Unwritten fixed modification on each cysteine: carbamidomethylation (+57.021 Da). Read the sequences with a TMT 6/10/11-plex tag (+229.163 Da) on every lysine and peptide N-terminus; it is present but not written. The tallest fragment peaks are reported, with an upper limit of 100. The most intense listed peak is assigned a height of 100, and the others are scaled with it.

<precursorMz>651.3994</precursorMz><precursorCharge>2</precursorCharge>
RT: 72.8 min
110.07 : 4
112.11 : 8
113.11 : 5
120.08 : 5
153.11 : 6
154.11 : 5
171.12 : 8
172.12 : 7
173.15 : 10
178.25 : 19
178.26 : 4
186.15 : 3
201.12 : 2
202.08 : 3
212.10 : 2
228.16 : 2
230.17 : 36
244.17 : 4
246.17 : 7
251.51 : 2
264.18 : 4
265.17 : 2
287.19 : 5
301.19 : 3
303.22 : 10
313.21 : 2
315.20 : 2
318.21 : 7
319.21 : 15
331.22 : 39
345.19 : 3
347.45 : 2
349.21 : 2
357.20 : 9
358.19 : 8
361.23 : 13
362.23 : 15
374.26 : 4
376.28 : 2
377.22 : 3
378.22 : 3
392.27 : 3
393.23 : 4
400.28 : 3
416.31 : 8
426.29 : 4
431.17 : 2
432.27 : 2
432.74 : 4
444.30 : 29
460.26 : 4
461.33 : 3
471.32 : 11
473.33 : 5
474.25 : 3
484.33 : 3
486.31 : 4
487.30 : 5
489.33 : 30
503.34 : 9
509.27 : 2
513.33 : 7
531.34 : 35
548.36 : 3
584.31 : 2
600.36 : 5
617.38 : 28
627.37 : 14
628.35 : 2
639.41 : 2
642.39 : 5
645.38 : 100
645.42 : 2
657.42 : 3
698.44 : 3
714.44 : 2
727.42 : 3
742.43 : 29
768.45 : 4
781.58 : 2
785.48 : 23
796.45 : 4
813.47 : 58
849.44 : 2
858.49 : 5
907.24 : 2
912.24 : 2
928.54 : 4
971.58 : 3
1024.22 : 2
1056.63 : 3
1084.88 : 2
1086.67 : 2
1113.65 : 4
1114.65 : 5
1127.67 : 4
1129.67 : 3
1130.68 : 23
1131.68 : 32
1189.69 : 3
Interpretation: TLSNPAP(ox)K
Confidence: 0.90
Close rivals: none in contention
Theoretical neutral mass: 1300.7756 Da; Precursor mass error: +6.6 ppm; Cleavages seen: 7 of 7; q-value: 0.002; From protein: Dihydropteroate synthase DHPS (Dhaf_2792, B8FX97); Protein's organism: Desulfitobacterium hafniense
Annotation:
376.28	y1
489.33	y2
657.42	y4
858.49	y6
971.58	y7
331.22	b1
444.30	b2
531.34	b3
645.38	b4
742.43	b5
813.47	b6
471.32	y2-H2O
639.41	y4-H2O
426.29	b2-H2O
513.33	b3-H2O
627.37	b4-H2O
628.35	b4-NH3
796.45	b6-NH3
303.22	a1
416.31	a2
503.34	a3
617.38	a4
714.44	a5
785.48	a6
642.39	parent-H2O²⁺
201.12	internal LS
202.08	internal SN
212.10	internal NP
230.17	whole tag

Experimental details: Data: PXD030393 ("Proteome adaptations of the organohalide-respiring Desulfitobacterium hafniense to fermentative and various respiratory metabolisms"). The material is from Desulfitobacterium hafniense DCB-2. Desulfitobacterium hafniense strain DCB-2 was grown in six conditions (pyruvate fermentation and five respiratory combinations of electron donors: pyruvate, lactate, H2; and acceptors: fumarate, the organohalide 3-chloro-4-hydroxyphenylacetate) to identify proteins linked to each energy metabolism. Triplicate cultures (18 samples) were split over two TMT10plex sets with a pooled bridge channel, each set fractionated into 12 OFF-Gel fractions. Sample details: strain: DCB-2; material: cells; extract: OFF-Gel peptide fraction; fraction: 08. Protease used: trypsin. The mass spectrometer used was Orbitrap Fusion Lumos, with HCD as the fragmentation method.